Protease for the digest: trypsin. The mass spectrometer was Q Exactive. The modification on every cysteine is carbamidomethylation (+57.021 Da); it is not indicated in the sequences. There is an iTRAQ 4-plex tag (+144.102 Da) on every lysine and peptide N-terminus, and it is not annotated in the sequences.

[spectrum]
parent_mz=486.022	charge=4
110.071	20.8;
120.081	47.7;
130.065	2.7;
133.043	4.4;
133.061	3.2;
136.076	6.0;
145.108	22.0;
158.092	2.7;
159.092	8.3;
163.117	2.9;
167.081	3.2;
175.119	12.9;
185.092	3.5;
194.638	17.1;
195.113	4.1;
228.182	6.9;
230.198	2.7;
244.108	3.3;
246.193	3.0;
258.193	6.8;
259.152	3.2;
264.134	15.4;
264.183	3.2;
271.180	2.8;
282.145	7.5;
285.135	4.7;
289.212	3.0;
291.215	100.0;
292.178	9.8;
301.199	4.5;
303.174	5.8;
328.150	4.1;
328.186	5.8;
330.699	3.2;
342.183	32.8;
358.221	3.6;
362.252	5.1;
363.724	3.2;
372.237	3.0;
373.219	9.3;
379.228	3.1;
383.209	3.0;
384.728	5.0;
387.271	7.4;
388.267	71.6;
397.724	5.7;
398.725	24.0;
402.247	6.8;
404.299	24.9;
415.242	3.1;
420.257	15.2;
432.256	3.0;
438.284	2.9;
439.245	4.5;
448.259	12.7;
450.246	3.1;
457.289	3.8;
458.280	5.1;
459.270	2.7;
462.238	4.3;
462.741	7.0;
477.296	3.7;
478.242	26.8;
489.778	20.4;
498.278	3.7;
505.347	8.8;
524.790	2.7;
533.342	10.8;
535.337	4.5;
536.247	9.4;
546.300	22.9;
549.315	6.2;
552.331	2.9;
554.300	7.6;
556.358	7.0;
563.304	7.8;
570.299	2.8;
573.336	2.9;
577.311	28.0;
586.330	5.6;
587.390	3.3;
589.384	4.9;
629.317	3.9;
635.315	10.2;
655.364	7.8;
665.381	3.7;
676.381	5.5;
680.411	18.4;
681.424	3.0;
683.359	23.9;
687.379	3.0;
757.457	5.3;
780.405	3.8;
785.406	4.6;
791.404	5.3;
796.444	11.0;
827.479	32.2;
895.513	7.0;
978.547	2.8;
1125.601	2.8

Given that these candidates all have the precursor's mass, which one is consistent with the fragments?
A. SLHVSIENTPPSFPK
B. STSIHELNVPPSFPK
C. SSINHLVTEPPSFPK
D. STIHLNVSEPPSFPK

(C)
How many b and y ions does each candidate match? 7 for A, 7 for B, 14 for C and 6 for D.

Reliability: 99%
Fragment assignments:
291.22 y1
388.27 y2
194.64 y2++
535.34 y3
432.26 b3
546.30 b4
683.36 b5
342.18 b5++
796.44 b6
398.73 b6++
895.51 b7
448.26 b7++
1125.60 b9
563.30 b9++
303.17 y4-NH3++
978.55 b8-H2O
489.78 b8-H2O++
554.30 b9-H2O++
655.36 a5
167.08 internal PS-H2O
185.09 internal PS
195.11 internal PP
264.13 internal PPS-H2O
282.15 internal PPS
328.15 internal TEP
110.07 imm. H
120.08 imm. F
145.11 cleaved tag